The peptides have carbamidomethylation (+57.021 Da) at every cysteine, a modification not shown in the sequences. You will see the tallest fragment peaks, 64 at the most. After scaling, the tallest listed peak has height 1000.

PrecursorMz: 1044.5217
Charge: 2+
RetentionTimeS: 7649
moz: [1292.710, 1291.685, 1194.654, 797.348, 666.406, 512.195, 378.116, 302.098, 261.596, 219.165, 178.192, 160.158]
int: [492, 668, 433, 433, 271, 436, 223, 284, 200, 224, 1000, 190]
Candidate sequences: {"[-17.0265]-QVDEGVWPPPNNLLSQSPK": "weak, 60%", "another sequence or form": "weak, 40%"}
Neutral mass: 2087.029 Da
Peaks accounted for: 302.098: internal-DEG, 512.195: b5, 797.348: b7, 1194.654: y11, 1291.685: y12

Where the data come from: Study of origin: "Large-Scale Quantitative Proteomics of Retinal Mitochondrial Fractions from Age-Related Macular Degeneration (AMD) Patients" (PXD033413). This sample is of Homo sapiens origin. Sample details: material: retinal pigment epithelium, organelle-enriched fraction; clinical group: no AMD (Minnesota Grading System stage 1). The proteins were cleaved with trypsin. Acquisition instrument: Orbitrap Fusion Lumos.